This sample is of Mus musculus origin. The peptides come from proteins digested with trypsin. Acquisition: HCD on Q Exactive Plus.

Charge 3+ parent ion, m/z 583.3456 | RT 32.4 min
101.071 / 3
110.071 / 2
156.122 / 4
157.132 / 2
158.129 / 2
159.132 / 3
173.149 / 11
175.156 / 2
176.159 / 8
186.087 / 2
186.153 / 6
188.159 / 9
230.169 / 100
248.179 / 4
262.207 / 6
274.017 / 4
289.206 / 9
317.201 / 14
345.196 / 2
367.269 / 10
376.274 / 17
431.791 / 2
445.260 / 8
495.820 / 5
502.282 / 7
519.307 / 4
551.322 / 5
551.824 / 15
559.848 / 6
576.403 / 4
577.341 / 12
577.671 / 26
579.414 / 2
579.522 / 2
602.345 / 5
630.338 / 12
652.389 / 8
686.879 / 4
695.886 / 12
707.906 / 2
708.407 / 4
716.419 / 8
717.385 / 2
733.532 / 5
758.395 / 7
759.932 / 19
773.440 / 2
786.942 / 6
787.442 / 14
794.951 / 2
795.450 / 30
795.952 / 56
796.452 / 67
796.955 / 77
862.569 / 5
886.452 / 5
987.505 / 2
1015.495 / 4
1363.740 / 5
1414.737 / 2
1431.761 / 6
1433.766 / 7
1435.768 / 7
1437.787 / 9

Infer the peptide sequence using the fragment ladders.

The 3+ precursor at m/z 583.3456 corresponds to a neutral mass of 1747.015 Da.

y ions: C-terminus first, starting mass water plus a proton (19.018):
y1 376.274: +357.256 = K(+229.16)
y2 733.532: +357.258 = K(+229.16)
y3 862.569: +129.037 = E
Step from the final y ion to the whole peptide (MH+): 885.45 = a gap that this step does not resolve

The b ions, taken from the N-terminus, build up from a proton (1.007):
b1 317.201: +316.194 = S with the terminal +229.16
b2 445.260: +128.059 = Q
b3 502.282: +57.022 = G
b4 630.338: +128.056 = Q
b5 758.395: +128.057 = Q
b6 886.452: +128.057 = Q
b7 1015.495: +129.043 = E
MH+ minus water minus the last b ion: 714.52 = a mass that would fit K(+229.16) + K(+229.16)

(tmt)-SQGQQQEK(tmt)K(tmt) matches; calculated mass 1747.020 Da.

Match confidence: 99%
Marked peaks: Q immonium 101.071 | whole tag 230.169 | a1 289.206 | b1 317.201 | y2++ 367.269 | y1 376.274 | y3++ 431.791 | b2 445.260 | y4++ 495.820 | b3 502.282 | y5++ 559.848 | p-H2O+++ 577.341 | p-NH3+++ 577.671 | a4 602.345 | b4 630.338 | y7++ 652.389 | b8++ 686.879 | y8-NH3++ 707.906 | y8-NH3++ isotope 708.407 | y8++ 716.419 | y2 733.532 | b5 758.395 | y3 862.569 | b6 886.452 | a7 987.505 | b7 1015.495